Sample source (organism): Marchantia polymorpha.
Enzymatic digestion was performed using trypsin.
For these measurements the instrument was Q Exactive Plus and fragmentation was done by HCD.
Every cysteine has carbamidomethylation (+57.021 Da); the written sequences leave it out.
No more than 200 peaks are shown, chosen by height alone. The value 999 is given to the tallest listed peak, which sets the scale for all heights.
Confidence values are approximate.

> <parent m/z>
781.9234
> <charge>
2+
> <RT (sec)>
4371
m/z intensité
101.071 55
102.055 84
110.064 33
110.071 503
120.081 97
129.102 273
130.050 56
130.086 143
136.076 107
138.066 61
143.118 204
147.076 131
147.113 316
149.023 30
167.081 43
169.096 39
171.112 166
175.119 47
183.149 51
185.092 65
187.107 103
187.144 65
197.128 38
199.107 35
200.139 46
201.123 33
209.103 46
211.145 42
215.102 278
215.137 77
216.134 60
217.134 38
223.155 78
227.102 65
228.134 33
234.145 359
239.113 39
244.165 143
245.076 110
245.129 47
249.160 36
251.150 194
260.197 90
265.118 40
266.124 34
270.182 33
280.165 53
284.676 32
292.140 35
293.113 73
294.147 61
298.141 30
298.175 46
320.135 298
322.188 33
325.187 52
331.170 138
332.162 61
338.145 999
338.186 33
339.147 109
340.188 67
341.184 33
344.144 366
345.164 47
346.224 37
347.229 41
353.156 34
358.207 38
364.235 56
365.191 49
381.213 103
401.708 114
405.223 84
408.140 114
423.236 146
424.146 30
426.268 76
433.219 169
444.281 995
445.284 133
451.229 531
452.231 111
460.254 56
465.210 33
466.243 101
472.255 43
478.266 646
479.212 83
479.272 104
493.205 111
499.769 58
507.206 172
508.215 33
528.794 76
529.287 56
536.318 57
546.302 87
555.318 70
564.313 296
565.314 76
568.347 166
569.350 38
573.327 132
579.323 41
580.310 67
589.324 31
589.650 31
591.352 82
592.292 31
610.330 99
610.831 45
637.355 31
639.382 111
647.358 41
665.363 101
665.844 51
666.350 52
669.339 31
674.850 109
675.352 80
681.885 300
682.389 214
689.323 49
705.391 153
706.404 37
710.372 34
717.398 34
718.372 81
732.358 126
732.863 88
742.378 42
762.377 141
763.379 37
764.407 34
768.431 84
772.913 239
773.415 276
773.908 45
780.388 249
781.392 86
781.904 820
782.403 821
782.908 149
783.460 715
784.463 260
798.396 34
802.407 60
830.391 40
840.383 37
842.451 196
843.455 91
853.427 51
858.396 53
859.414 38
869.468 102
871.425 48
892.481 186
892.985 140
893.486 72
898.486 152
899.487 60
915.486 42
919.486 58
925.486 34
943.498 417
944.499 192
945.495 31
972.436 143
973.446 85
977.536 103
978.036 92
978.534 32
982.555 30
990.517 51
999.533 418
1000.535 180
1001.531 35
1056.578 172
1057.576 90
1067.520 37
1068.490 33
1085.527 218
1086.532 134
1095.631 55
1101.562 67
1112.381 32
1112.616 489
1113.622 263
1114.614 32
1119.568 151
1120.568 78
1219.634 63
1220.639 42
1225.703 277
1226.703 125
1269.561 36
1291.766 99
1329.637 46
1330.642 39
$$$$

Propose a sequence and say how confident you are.
EAHLLTDPIEPSLK 0.99

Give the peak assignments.
mz,ion
102.055,a_1+
110.071,immonium H
129.102,y_1-H2O+
130.086,y_1-NH3+
147.113,y_1+
167.081,internal PS-H2O
183.149,internal PI-CO
185.092,internal PS
187.144,internal LT-CO
197.128,internal LT-H2O
199.107,internal EP-CO
201.123,internal SL
209.103,internal AH
211.145,internal PI
215.137,internal LT
223.155,internal HL-CO
227.102,internal EP
251.150,internal HL
260.197,y_2+
280.165,internal PSL-H2O
298.175,internal PSL
320.135,b_3-H2O+
322.188,internal AHL
338.145,b_3+
339.147,b_3+ isotope
340.188,internal PIE
347.229,y_3+
364.235,internal HLL
423.236,a_4+
426.268,y_4-H2O+
433.219,b_4-H2O+
444.281,y_4+
445.284,y_4+ isotope
451.229,b_4+
452.231,b_4+ isotope
536.318,a_5+
546.302,b_5-H2O+
555.318,y_5-H2O+
564.313,b_5+
565.314,b_5+ isotope
573.327,y_5+
637.355,internal PIEPSL
665.363,b_6+
681.885,y_12++
682.389,y_12++ isotope
717.398,y_13++
762.377,b_7-H2O+
763.379,b_7-H2O+ isotope
772.913,p-H2O++
773.415,p-NH3++
898.486,y_8+
899.487,y_8+ isotope
990.517,b_9+
999.533,y_9+
1000.535,y_9+ isotope
1001.531,y_9+ 2nd isotope
1101.562,b_10-H2O+
1112.616,y_10+
1113.622,y_10+ isotope
1119.568,b_10+
1120.568,b_10+ isotope
1225.703,y_11+
1226.703,y_11+ isotope
Probably co-isolated: VDEYITHNLPFSK/2 at m/z 781.90, with b_2+ 215.102, y_2+ 234.145, b_3+ 344.144, y_3+ 381.213, y_4+ 478.266, b_4+ 507.206, y_5+ 591.352, y_6+ 705.391, y_7+ 842.451, b_7+ 858.396, y_8+ 943.498, b_8+ 972.436, y_9+ 1056.578, b_9+ 1085.527, b_11+ 1329.637